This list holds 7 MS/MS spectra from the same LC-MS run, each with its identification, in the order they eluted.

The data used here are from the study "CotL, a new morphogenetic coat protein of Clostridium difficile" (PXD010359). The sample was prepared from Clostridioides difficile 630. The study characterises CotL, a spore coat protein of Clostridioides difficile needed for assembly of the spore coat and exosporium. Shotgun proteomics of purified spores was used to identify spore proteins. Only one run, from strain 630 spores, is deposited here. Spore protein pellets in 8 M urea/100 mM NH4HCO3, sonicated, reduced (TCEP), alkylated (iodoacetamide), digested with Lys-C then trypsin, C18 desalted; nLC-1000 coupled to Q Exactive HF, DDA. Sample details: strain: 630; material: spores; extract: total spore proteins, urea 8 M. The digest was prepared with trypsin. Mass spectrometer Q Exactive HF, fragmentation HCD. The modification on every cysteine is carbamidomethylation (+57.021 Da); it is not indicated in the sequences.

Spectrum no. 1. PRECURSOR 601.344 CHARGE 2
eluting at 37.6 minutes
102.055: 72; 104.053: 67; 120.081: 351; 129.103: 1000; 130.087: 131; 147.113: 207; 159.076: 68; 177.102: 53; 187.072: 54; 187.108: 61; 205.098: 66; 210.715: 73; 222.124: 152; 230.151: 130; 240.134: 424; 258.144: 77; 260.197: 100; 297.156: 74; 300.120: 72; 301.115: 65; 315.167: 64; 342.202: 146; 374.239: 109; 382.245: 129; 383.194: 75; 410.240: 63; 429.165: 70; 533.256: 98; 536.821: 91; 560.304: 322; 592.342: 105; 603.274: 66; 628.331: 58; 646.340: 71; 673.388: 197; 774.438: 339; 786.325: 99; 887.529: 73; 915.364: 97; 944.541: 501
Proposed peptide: EKGLTIGENLK (prob. 0.99)
Modifications: none
Matched intensity: 70%
Identified fragments:
* 129.103 = y1-H2O
* 944.541 = y9
* 240.134 = b2-H2O
* 774.438 = y7
* 560.304 = y5
* 147.113 = y1
* 673.388 = y6
* 130.087 = y1-NH3
* 230.151 = a2
* 374.239 = y3
* 592.342 = precursor-H2O++
* 260.197 = y2
* 536.821 = y10++
* 258.144 = b2
* 297.156 = b3-H2O
* 887.529 = y8
* 102.055 = a1
* 159.076 = int(GE-CO)
* 301.115 = int(GEN)
* 315.167 = b3
* 410.240 = b4-H2O
* 187.072 = int(GE)

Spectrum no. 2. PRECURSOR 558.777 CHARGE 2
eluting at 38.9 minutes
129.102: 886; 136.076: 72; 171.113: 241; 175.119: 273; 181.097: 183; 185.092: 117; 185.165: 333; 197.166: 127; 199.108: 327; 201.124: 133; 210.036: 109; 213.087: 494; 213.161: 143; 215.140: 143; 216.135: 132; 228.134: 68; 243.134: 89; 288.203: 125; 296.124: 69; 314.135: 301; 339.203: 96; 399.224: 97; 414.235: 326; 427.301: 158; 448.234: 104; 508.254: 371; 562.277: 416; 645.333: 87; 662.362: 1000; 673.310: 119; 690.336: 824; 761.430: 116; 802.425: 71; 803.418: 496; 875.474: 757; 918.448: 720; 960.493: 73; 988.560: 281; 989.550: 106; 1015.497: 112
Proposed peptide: TPDIQNCLR (prob. 0.99)
Modifications: only the fixed ones
Matched intensity: 49%
Taxon: Clostridioides difficile
Identified fragments:
* 690.336 = y5
* 918.448 = y7
* 803.418 = y6
* 213.087 = int(PD)
* 562.277 = y4
* 508.254 = y8++
* 199.108 = b2
* 314.135 = b3
* 175.119 = y1
* 171.113 = a2
* 181.097 = b2-H2O
* 288.203 = y2
* 673.310 = y5-NH3
* 185.092 = int(PD-CO)
* 1015.497 = y8
* 448.234 = y3
* 296.124 = b3-H2O
Likely also present: KINVPVYGAR, charge 2, m/z 558.83; its peaks: y6 662.362, y7 761.430, y8 875.474, y9 988.560

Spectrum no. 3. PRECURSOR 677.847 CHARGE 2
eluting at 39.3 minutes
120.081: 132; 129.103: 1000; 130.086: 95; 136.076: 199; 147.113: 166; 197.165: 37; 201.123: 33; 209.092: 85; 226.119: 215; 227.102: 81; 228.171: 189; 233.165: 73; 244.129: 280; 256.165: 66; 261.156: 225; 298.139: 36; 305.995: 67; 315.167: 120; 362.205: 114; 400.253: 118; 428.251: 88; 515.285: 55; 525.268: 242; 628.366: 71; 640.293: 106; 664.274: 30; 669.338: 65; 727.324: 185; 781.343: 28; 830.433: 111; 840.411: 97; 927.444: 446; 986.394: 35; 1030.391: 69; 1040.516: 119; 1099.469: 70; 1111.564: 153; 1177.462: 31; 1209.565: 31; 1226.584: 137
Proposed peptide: KDAISLSDYTNK (prob. 0.99)
Modifications: none
Matched intensity: 83%
Taxon: Clostridioides difficile
Identified fragments:
* 129.103 = y1-H2O
* 927.444 = y8
* 244.129 = b2
* 525.268 = y4
* 261.156 = y2
* 226.119 = b2-H2O
* 136.076 = Imm-Y
* 727.324 = y6
* 147.113 = y1
* 1111.564 = y10
* 1226.584 = y11
* 315.167 = b3
* 1040.516 = y9
* 400.253 = a4
* 362.205 = y3
* 830.433 = b8
* 640.293 = y5
* 840.411 = y7
* 130.086 = y1-NH3
* 428.251 = b4
* 227.102 = b2-NH3
* 628.366 = b6
* 669.338 = precursor-NH3++
* 515.285 = b5
* 298.139 = b3-NH3
* 201.123 = int(IS)
* 1209.565 = y11-NH3

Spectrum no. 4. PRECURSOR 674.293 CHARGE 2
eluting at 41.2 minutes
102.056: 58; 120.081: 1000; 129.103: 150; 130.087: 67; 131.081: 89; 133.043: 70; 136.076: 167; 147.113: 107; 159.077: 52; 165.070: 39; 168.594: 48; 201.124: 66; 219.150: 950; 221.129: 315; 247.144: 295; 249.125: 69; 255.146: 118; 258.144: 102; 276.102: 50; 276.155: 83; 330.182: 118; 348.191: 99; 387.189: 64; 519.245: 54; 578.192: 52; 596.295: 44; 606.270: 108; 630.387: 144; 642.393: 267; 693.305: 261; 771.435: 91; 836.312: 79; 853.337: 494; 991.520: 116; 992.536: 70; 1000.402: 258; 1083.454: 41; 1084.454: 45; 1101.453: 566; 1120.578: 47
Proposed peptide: FVTFCSSNEEK (prob. 0.90)
Modifications: only the fixed ones
Matched intensity: 80%
Taxon: Clostridioides difficile
Identified fragments:
* 120.081 = Imm-F
* 219.150 = a2
* 1101.453 = y9
* 853.337 = y7
* 221.129 = int(TF-CO)
* 247.144 = b2
* 693.305 = y6
* 1000.402 = y8
* 129.103 = y1-H2O
* 330.182 = b3-H2O
* 606.270 = y5
* 147.113 = y1
* 258.144 = y2-H2O
* 348.191 = b3
* 276.155 = y2
* 836.312 = y7-NH3
* 133.043 = Imm-C(cam)
* 249.125 = int(TF)
* 130.087 = y1-NH3
* 201.124 = int(VT)
* 387.189 = y3-H2O
* 102.056 = Imm-E
* 519.245 = y4
* 1084.454 = y9-H2O isotope
* 1083.454 = y9-H2O

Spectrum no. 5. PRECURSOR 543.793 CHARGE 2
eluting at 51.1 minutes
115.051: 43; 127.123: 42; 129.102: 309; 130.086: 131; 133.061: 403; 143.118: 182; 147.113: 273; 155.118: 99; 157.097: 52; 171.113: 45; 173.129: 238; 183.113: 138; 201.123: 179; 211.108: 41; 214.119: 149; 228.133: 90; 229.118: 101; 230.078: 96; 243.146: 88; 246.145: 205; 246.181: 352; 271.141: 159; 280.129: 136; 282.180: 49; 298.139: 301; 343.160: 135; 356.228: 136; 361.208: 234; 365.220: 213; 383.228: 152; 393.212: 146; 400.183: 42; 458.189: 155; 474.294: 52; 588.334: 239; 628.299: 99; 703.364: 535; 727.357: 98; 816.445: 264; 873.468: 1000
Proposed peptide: GGVGLDNIDVK (prob. 0.99)
Modifications: none
Matched intensity: 66%
Taxon: Clostridioides difficile
Identified fragments:
* 873.468 = y8
* 703.364 = y6
* 246.181 = y2
* 129.102 = y1-H2O
* 147.113 = y1
* 816.445 = y7
* 588.334 = y5
* 361.208 = y3
* 143.118 = int(GL-CO)
* 201.123 = int(LD-CO)
* 271.141 = b4
* 458.189 = int(DNID)
* 214.119 = b3
* 343.160 = int(LDN)
* 130.086 = y1-NH3
* 229.118 = int(LD)
* 230.078 = int(DN)
* 228.133 = int(NI)
* 243.146 = a4
* 157.097 = int(GV)
* 474.294 = y4
* 171.113 = int(GL)
* 115.051 = b2
* 400.183 = int(GLDN)

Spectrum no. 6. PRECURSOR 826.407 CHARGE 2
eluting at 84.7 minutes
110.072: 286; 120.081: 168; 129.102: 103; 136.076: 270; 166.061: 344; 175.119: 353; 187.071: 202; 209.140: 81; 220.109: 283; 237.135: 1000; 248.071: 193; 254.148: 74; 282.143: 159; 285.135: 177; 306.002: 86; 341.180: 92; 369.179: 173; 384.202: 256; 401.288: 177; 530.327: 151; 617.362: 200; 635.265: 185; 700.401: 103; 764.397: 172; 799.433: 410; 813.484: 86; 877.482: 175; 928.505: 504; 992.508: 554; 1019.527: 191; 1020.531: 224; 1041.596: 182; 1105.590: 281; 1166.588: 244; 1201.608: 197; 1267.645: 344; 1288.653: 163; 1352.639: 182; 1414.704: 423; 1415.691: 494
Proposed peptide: EGLSCIDLM(+15.99)TDILR (prob. 0.99)
Modifications: oxidation on M9
Matched intensity: 35%
Taxon: Clostridioides difficile
Identified fragments:
* 992.508 = y8
* 928.505 = y8-CH4SO
* 175.119 = y1
* 1105.590 = y9
* 187.071 = b2
* 617.362 = y5
* 1041.596 = y9-CH4SO
* 401.288 = y3
* 877.482 = y7
* 369.179 = b4-H2O
* 764.397 = y6
* 1288.653 = y11-CH4SO
* 282.143 = b3-H2O
* 700.401 = y6-CH4SO
* 813.484 = y7-CH4SO

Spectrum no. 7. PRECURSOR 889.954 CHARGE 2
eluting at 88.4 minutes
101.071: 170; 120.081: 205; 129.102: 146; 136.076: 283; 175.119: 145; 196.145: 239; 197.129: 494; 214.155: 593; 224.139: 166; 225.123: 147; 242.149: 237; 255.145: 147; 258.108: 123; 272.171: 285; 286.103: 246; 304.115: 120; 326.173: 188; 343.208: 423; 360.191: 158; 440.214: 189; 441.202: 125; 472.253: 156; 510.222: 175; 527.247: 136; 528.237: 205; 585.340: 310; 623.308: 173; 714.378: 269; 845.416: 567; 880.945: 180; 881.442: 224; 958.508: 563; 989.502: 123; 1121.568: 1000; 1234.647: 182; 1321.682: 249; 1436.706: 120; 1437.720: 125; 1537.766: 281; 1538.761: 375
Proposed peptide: QLTDSIYLMEIEAPR (prob. 0.99)
Modifications: none
Matched intensity: 82%
Taxon: Clostridioides difficile
Identified fragments:
* 1121.568 = y9
* 214.155 = a2
* 845.416 = y7
* 958.508 = y8
* 343.208 = y3
* 1538.761 = y13 isotope
* 585.340 = y5
* 272.171 = y2
* 136.076 = Imm-Y
* 1537.766 = y13
* 714.378 = y6
* 1321.682 = y11
* 286.103 = int(TDS-H2O)
* 242.149 = b2
* 881.442 = precursor-NH3++
* 528.237 = b5-NH3
* 440.214 = b4-H2O
* 326.173 = b3-NH3
* 1234.647 = y10
* 880.945 = precursor-H2O++
* 101.071 = a1
* 224.139 = b2-H2O
* 472.253 = y4
* 225.123 = b2-NH3
* 255.145 = y2-NH3
* 175.119 = y1
* 527.247 = b5-H2O
* 1437.720 = b12 isotope
* 441.202 = b4-NH3
* 304.115 = int(TDS)
* 1436.706 = b12